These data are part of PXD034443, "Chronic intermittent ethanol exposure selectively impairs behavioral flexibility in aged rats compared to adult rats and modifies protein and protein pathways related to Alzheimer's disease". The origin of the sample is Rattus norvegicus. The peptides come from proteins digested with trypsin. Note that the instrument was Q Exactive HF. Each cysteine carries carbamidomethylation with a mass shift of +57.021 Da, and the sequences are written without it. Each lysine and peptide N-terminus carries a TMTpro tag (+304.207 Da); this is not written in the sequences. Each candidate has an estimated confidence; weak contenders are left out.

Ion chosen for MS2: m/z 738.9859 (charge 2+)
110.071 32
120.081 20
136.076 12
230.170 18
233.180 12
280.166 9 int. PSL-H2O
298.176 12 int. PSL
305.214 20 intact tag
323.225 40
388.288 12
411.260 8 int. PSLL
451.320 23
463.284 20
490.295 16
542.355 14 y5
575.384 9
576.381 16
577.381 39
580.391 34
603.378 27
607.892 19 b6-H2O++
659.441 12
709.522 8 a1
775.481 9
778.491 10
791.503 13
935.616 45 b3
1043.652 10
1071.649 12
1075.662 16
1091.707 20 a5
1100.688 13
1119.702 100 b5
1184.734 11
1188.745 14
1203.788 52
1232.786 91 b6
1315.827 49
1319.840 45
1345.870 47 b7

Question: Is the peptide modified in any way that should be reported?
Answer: Nope.

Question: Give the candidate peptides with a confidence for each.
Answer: KPTPSLLI
Posterior probability: 0.85

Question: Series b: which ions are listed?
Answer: b3, b5, b6 and b7.

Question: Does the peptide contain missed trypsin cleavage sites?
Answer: No.